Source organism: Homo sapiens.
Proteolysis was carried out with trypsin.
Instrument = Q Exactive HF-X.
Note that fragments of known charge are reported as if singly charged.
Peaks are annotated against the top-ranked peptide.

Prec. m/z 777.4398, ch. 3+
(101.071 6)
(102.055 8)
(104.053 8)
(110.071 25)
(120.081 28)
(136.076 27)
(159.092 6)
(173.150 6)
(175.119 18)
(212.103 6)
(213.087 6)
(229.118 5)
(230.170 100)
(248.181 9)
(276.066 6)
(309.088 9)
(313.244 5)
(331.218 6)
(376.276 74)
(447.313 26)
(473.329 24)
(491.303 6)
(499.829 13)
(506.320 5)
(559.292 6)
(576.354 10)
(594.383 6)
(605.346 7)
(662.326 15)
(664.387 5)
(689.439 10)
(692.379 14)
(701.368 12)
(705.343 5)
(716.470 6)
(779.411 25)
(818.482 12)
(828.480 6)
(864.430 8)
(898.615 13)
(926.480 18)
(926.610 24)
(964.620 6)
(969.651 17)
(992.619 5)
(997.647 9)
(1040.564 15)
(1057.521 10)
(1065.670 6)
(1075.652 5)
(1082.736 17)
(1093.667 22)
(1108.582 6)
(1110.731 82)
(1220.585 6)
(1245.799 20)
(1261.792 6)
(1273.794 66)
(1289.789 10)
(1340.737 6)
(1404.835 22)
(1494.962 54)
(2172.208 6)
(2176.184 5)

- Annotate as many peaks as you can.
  {"immonium E": 102.055, "immonium M": 104.053, "immonium F": 120.081, "immonium Y": 136.076, "cleaved tag": 230.170, "a1": 331.218, "y1": 376.276, "y2": 491.303, "y3": 605.346, "y4": 692.379, "b2": 716.470, "y5": 779.411, "a4": 898.615, "y6": 926.480, "b4": 926.610, "a5": 969.651, "b5": 997.647, "y7": 1057.521, "a6": 1082.736, "b6": 1110.731, "y8": 1220.585, "a7": 1245.799, "b7": 1273.794, "b8": 1404.835}

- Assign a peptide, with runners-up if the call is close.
  [+229.1629]-EK[+229.1629]PLALYMFSSNDK[+229.1629], 99%

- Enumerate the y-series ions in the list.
  y1, y2, y3, y4, y5, y6, y7 and y8.

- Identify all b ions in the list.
  b2, b4, b5, b6, b7 and b8.